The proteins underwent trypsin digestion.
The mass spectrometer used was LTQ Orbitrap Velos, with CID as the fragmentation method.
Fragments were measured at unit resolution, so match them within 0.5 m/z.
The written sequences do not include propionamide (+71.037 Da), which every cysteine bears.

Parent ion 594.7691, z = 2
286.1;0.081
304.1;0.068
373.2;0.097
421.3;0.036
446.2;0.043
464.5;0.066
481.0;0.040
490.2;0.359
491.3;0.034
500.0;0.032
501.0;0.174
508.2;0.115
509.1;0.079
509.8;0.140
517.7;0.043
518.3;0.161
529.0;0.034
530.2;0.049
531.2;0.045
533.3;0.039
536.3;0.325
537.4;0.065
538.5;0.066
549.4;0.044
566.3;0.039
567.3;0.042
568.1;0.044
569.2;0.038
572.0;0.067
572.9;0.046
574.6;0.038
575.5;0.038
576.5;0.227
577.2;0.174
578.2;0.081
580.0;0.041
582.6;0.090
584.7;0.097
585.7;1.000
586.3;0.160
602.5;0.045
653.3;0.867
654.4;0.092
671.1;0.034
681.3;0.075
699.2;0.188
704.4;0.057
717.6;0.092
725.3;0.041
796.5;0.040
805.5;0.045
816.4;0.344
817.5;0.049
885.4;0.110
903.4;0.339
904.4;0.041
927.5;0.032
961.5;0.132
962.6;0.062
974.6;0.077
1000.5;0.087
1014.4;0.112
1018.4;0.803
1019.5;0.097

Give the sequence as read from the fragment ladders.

The precursor at m/z 594.7691, charge 2+, has a neutral mass of 1187.524 Da.

y series, read from the C-terminus, beginning at water plus a proton (19.018):
y2 304.1: +285.1 = a gap that may be E + R, or V + W (this step gives no order)
y3 490.2: +186.1 = W
y4 653.3: +163.1 = Y
y5 816.4: +163.1 = Y
y6 903.4: +87.0 = S
y7 1018.4: +115.0 = D
Taking the last y ion from MH+ leaves 170.1 = a gap that may be A + V, or G + L/I (this step gives no order)

b ladder, read from the N-terminal end, beginning with a proton (1.007):
b ion 286.1: +285.1 = a gap that may be E + R, or V + W (this step gives no order)
b ion 373.2: +87.1 = S
b ion 536.3: +163.1 = Y
b ion 699.2: +162.9 = Y
b ion 885.4: +186.2 = W
b ion 1014.4: +129.0 = E
Last b ion to whole peptide (MH+, less water): 156.1 = R

Together the steps give [gap 170.1]DSYYWER, with each open stretch written as its mass.

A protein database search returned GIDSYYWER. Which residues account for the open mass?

GI weighs 170.106, for the gap of 170.1.
Total: 1187.525 Da calculated, 1187.524 Da from the precursor.

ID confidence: confident, 99%
Peak identities: b3 = 286.1; y2 = 304.1; b4 = 373.2; y3 = 490.2; y3 13C = 491.3; y7++ = 509.8; b5-H2O = 518.3; b5 = 536.3; b5 13C = 537.4; y8++ = 566.3; p-H2O++ = 585.7; y4 = 653.3; y4 13C = 654.4; b6-H2O = 681.3; b6 = 699.2; y5 = 816.4; y5 13C = 817.5; b7 = 885.4; y6 = 903.4; y6 13C = 904.4; y7-H2O = 1000.5; b8 = 1014.4; y7 = 1018.4; y7 13C = 1019.5